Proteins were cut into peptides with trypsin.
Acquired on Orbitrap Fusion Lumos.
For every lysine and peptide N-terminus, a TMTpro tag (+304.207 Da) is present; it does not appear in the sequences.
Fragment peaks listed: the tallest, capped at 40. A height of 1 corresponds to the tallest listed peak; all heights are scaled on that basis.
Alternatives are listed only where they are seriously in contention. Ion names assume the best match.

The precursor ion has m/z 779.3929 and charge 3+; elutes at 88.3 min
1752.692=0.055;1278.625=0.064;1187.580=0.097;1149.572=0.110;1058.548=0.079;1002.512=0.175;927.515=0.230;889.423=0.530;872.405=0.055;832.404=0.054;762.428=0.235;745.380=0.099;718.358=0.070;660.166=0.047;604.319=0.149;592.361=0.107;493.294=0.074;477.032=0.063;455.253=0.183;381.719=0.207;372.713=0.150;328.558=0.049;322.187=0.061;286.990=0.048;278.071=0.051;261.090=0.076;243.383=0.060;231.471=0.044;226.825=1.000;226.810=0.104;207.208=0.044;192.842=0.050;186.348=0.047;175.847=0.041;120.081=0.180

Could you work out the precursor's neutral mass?
Neutral mass: 2335.157 Da; formula: (m/z − 1.00728) × 3.

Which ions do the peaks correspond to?
imm(F) 120.081, internal ME 261.090, y2 322.187, b2 493.294, b3 592.361, y5 604.319, y6 718.358, b5-H2O 762.428, y7 832.404, y8-NH3 872.405, y8 889.423, b6 927.515, y9 1002.512, b7 1058.548, y10 1149.572, b8 1187.580, y11 1278.625

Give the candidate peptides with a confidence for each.
TSVSTFMEFIGNNPNAFR (near certain, 99%)

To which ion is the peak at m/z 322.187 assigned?
The ion at m/z 322.187 is y2, corresponding to the last 2 residues (FR), charge 1+.

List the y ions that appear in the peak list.
y2, y5, y6, y7, y8, y9, y10 and y11.